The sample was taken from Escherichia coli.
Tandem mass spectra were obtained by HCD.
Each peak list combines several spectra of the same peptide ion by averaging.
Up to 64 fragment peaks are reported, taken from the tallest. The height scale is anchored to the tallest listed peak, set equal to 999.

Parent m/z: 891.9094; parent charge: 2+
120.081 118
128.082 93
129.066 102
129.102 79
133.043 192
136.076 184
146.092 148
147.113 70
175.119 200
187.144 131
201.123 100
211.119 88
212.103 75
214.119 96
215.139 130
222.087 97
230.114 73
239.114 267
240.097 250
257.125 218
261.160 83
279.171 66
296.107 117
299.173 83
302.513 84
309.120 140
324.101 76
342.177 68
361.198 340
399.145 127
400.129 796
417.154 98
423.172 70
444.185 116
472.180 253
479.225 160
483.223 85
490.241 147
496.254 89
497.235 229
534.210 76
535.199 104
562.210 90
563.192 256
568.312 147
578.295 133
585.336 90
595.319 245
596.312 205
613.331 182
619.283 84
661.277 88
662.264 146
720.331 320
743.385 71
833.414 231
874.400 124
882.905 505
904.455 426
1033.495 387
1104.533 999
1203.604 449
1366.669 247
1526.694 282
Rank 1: QQC[Carbamidomethyl]YVAEAITEEWR - 0.99
Formula: C77H115N21O26S; Explained intensity: 66%; Bonds covered: 12 of 13; Order not shown by the fragments: none
Fragment annotation: 1104.533 y(9), 400.129 b(3)-17, 882.905 precursor-18(2+), 1203.604 y(10), 904.455 y(7), 1033.495 y(8), 361.198 y(2), 720.331 y(5), 1526.694 y(12), 239.114 b(2)-18, 563.192 b(4)-17, 240.097 b(2)-17, 1366.669 y(11), 833.414 y(6), 257.125 b(2), 175.119 y(1), 133.043 C(cam) immonium, 136.076 Y immonium, 490.241 y(3), 662.264 b(5)-17, 187.144 IT-28 internal, 215.139 IT internal, 399.145 b(3)-18, 296.107 C[Carbamidomethyl]Y-28 internal, 417.154 b(3), 562.210 b(4)-18, 661.277 b(5)-18, 619.283 y(4), 324.101 C[Carbamidomethyl]Y internal, 423.172 C[Carbamidomethyl]YV internal